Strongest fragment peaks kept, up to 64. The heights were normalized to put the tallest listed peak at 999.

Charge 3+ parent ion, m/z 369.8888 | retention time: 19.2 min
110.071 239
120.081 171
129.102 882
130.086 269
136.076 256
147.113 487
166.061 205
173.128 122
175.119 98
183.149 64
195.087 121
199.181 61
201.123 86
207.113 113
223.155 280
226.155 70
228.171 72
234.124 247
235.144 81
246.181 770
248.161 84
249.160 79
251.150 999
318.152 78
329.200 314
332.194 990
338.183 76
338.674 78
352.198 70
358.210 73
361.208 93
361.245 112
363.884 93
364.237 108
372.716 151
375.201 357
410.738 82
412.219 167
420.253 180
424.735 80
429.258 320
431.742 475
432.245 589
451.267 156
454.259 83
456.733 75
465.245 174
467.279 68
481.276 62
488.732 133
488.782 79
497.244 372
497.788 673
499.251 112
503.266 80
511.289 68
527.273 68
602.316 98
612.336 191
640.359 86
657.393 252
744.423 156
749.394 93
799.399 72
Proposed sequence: LHLSPKADVK, probability 0.99
Modified residues: none
Precursor error: -0.2 ppm
Matched intensity: 69%
Backbone bonds with an ion: 8 of 9
Peak identities:
| m/z | ion |
|---|---|
| 147.113 | y1 |
| 246.181 | y2 |
| 361.208 | y3 |
| 432.245 | y4 |
| 657.393 | y6 |
| 329.200 | y6++ |
| 744.423 | y7 |
| 372.716 | y7++ |
| 429.258 | y8++ |
| 497.788 | y9++ |
| 332.194 | y9+++ |
| 251.150 | b2 |
| 364.237 | b3 |
| 451.267 | b4 |
| 431.742 | b8++ |
| 481.276 | b9++ |
| 129.102 | y1-H2O |
| 130.086 | y1-NH3 |
| 228.171 | y2-H2O |
| 420.253 | y8-H2O++ |
| 488.782 | y9-H2O++ |
| 223.155 | a2 |
| 363.884 | precursor-H2O+++ |
| 173.128 | LS-CO internal |
| 201.123 | LS internal |
| 226.155 | PK internal |
| 338.183 | HLS internal |
| 412.219 | PKAD internal |
| 511.289 | PKADV internal |
| 110.071 | imm(H) |

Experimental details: Experimental condition: run type: standard. Dissociation method: HCD. No biological sample was used; the peptides were synthesised.